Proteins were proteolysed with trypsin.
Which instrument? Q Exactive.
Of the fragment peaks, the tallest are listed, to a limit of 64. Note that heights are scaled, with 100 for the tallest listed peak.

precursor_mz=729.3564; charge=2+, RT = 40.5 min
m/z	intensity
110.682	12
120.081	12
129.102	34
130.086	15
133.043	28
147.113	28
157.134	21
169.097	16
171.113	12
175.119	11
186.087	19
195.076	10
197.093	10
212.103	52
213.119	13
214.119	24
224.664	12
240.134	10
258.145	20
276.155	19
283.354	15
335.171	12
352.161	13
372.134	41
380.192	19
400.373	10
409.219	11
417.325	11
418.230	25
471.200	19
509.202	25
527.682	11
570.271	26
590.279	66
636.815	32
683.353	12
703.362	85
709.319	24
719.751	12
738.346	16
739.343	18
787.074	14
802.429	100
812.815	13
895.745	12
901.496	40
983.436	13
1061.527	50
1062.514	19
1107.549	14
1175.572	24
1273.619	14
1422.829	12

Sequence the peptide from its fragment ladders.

A neutral mass of 1456.698 Da follows from the precursor at m/z 729.3564 with charge 2+.

y series, C-terminal end first, starting from the mass of water plus a proton (19.018):
y1 147.113: +128.095 = K
y2 276.155: +129.042 = E
y4 418.230: +142.075 = perhaps A + A
y6 590.279: +172.049 = a gap that may be D + G (this step gives no order)
y7 703.362: +113.083 = L/I
y8 802.429: +99.067 = V
y9 901.496: +99.067 = V
y10 1061.527: +160.031 = C(+57.02)
y11 1175.572: +114.045 = N
The whole peptide (MH+) lies 282.13 above the last y ion, matching an unassigned stretch

Combined: (282.13 Da)NC(cam)VVL(172.049 Da)(142.075 Da)EK. These steps give only the mass of each gap. Read L as L or I.

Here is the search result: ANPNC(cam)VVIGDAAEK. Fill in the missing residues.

ANP weighs 282.133, for the gap of 282.13.
GD weighs 172.048, for the gap of 172.049.
AA weighs 142.074, for the gap of 142.075.
Total: 1456.698 Da calculated, 1456.698 Da from the precursor.

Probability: 99%
Explained peaks: 129.102 -> y1-H2O; 130.086 -> y1-NH3; 133.043 -> Imm-C(cam); 147.113 -> y1; 171.113 -> IG internal; 186.087 -> b2; 212.103 -> NP internal; 258.145 -> y2-H2O; 276.155 -> y2; 372.134 -> PNC(cam) internal; 418.230 -> y4; 471.200 -> PNC(cam)V internal; 570.271 -> PNC(cam)VV internal; 590.279 -> y6; 636.815 -> y12(2+); 683.353 -> PNC(cam)VVI internal; 703.362 -> y7; 802.429 -> y8; 901.496 -> y9; 1061.527 -> y10; 1175.572 -> y11